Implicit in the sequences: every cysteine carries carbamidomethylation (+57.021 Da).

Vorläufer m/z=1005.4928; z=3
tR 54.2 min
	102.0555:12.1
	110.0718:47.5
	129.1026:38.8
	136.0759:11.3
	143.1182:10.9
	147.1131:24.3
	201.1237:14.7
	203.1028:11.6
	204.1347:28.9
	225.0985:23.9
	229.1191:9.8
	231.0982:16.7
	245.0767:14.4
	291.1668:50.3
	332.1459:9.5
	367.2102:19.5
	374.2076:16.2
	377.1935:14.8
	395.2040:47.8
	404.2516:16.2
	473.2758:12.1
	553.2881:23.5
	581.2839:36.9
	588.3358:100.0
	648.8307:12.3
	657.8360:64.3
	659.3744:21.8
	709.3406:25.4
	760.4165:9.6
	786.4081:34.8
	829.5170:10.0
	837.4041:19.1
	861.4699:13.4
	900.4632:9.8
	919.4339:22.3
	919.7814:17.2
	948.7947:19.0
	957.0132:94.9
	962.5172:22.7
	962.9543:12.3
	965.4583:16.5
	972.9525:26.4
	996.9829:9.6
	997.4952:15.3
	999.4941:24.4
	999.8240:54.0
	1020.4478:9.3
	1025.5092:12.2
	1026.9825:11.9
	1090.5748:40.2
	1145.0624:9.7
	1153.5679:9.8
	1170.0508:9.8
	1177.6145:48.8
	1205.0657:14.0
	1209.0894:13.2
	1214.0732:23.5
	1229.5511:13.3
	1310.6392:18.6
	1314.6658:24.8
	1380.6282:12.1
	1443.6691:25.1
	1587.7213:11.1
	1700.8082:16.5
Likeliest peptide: AVSHWQQQSYLDSGIHSGATTTAPSLSGK - 99%
Precursor error: +1.2 ppm
Protein: Catenin beta-1 (CTNNB1, P35222)
Taxon: Homo sapiens
Observed mass: 3013.457 Da
Ion assignments: immonium H = 110.0718; y1-H2O = 129.1026; immonium Y = 136.0759; a2 = 143.1182; y1 = 147.1131; int(SL) = 201.1237; int(TT) = 203.1028; y2 = 204.1347; int(SH) = 225.0985; int(LD) = 229.1191; y3 = 291.1668; a4 = 367.2102; b4-H2O = 377.1935; b4 = 395.2040; y4 = 404.2516; y5-H2O = 473.2758; a5 = 553.2881; b5 = 581.2839; y6 = 588.3358; y14-H2O++ = 648.8307; y14++ = 657.8360; y7 = 659.3744; b6 = 709.3406; y8 = 760.4165; y17++ = 786.4081; b7 = 837.4041; y9 = 861.4699; y19++ = 900.4632; b16++ = 919.4339; y26+++ = 919.7814; y27+++ = 948.7947; y10 = 962.5172; b17++ = 962.9543; b8 = 965.4583; prec-H2O+++ = 999.4941; prec-NH3+++ = 999.8240; y21++ = 1025.5092; b19++ = 1026.9825; y12 = 1090.5748; y23-NH3++ = 1145.0624; y23++ = 1153.5679; b22-NH3++ = 1170.0508; y13 = 1177.6145; b23-H2O++ = 1205.0657; y24-NH3++ = 1209.0894; b23++ = 1214.0732; y25++ = 1310.6392; y14 = 1314.6658; b12 = 1443.6691; b14 = 1587.7213; b15 = 1700.8082

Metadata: The sample is from Homo sapiens. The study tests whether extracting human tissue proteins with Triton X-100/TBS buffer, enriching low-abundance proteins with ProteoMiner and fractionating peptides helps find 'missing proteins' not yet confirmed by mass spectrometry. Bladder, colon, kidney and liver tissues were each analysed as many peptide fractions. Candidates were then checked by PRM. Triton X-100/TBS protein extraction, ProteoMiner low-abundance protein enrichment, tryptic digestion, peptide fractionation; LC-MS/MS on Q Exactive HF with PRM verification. Recorded for this sample: material: bladder tissue; method: LC-MS/MS, Q Exactive HF. Peptides were fragmented with HCD.